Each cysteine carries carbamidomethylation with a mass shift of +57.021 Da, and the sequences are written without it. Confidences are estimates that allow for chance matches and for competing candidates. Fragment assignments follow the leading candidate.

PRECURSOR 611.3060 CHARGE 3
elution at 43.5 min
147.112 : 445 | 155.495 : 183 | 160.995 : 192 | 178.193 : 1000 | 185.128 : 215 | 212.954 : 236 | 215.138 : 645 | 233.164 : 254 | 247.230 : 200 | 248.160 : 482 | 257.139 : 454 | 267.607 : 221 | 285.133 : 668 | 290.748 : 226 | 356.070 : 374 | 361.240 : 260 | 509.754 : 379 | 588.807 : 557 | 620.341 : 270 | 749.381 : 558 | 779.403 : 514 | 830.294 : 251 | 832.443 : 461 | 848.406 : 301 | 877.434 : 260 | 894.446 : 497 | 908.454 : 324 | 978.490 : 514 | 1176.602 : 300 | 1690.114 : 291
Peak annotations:
y1 +K: 147.112
y2 +T: 248.160
y3 +I: 361.240
y7: 832.443
y10 +SEK: 1176.602
y10++: 588.807
b2 +HF: 285.133
a2: 257.139
Suggested sequence: HFLEESEKEDLNITK
Conf.: high
Error: -2.1 ppm
Share of listed intensity explained: 31%
Backbone bonds with an ion: 6 of 14
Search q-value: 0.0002
Source protein: Metalloendopeptidase OMA1, mitochondrial (OMA1, Q96E52)
Taxon: Homo sapiens
Measured neutral mass: 1830.896 Da

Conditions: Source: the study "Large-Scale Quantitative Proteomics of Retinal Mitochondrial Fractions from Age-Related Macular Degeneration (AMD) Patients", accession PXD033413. Origin (species): Homo sapiens. The sample: material: retinal pigment epithelium, organelle-enriched fraction; clinical group: no AMD (Minnesota Grading System stage 1). The protease here was trypsin. Run on Orbitrap Fusion Lumos.